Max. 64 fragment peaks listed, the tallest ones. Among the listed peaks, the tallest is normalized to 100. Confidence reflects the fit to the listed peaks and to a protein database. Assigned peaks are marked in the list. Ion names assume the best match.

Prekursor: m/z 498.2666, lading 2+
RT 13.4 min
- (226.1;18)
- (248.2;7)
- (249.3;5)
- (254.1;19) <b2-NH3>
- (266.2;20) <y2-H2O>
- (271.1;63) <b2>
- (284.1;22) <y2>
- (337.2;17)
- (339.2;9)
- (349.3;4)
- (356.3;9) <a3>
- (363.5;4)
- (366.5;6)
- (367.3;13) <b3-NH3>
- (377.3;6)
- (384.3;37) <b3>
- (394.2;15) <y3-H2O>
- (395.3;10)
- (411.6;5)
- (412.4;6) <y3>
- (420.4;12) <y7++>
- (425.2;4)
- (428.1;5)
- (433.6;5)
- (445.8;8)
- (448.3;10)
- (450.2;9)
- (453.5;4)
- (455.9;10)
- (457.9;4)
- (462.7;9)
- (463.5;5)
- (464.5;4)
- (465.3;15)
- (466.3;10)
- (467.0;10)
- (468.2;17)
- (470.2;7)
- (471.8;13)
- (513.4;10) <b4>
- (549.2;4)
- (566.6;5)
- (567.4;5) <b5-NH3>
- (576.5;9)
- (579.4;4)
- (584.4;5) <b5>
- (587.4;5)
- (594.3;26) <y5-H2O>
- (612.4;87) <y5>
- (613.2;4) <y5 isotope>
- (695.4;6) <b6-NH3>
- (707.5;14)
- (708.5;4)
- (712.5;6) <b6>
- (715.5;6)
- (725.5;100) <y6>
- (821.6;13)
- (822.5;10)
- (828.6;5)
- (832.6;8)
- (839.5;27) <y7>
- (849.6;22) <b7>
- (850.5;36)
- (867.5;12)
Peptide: (+27.99)-KNLEAQHK
Confidence in the match: 75%
Not ruled out: K(+27.99)NLEAQHK, probability 15%
Positional isomers that this scan does not fully resolve.

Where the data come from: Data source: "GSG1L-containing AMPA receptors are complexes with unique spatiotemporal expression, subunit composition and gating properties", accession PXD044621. The sample analysed here came from Rattus norvegicus. Experimental condition: material: brain membranes; extract: affinity purified protein complexes, in-gel tryptic digest. Cleavage enzyme: trypsin. Measured on LTQ Orbitrap Elite. Expect fragment mass errors of up to 0.5 m/z.